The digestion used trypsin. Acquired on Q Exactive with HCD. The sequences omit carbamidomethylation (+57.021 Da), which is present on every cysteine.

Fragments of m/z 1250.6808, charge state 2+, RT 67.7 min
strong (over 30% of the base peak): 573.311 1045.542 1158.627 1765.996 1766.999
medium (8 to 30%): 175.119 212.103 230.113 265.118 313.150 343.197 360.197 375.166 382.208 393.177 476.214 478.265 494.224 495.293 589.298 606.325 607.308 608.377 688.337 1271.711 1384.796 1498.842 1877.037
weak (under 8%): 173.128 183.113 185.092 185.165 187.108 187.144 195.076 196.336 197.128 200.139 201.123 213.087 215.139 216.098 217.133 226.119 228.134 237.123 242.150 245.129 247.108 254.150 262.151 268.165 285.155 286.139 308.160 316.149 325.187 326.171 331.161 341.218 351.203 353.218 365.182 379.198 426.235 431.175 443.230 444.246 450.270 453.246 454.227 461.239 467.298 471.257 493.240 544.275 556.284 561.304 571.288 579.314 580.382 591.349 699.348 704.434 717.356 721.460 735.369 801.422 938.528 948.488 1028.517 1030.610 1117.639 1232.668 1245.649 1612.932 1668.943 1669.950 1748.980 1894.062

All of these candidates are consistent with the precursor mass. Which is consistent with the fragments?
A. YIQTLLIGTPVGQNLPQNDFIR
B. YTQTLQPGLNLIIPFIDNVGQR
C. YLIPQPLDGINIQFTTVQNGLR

Answer: B

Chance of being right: 99%
Peak identities: 175.12 [y1+]; 187.14 [internal TL-CO]; 197.13 [internal TL-H2O]; 200.14 [internal LN-CO]; 212.10 [internal TQ-H2O]; 215.14 [internal TL]; 217.13 [internal PF-CO]; 226.12 [internal QP]; 228.13 [internal LN]; 230.11 [internal TQ]; 237.12 [a2+]; 242.15 [internal LQ]; 245.13 [internal PF]; 247.11 [b2-H2O+]; 265.12 [b2+]; 268.17 [internal PGL]; 285.16 [internal GLN]; 313.15 [internal TQT-H2O]; 325.19 [internal QTL-H2O]; 331.16 [internal TQT]; 341.22 [internal LNL]; 343.20 [internal QTL]; 360.20 [y3+]; 365.18 [a3+]; 375.17 [b3-H2O+]; 382.21 [internal PGLN]; 393.18 [b3+]; 444.25 [internal TQTL]; 471.26 [internal QTLQ]; 476.21 [b4-H2O+]; 494.22 [b4+]; 495.29 [internal PGLNL]; 556.28 [y5-NH3+]; 573.31 [y5+]; 579.31 [a5+]; 589.30 [b5-H2O+]; 607.31 [b5+]; 608.38 [internal PGLNLI]; 688.34 [y6+]; 717.36 [b6-H2O+]; 735.37 [b6+]; 801.42 [y7+]; 938.53 [y17-H2O++]; 948.49 [y8+]; 1028.52 [y9-NH3+]; 1045.54 [y9+]; 1158.63 [y10+]; 1271.71 [y11+]; 1384.80 [y12+]; 1498.84 [y13+]; 1668.94 [y15+]; 1669.95 [y15+ iso1]; 1748.98 [y16-NH3+]; 1766.00 [y16+]; 1767.00 [y16+ iso1]; 1877.04 [y17-NH3+]; 1894.06 [y17+]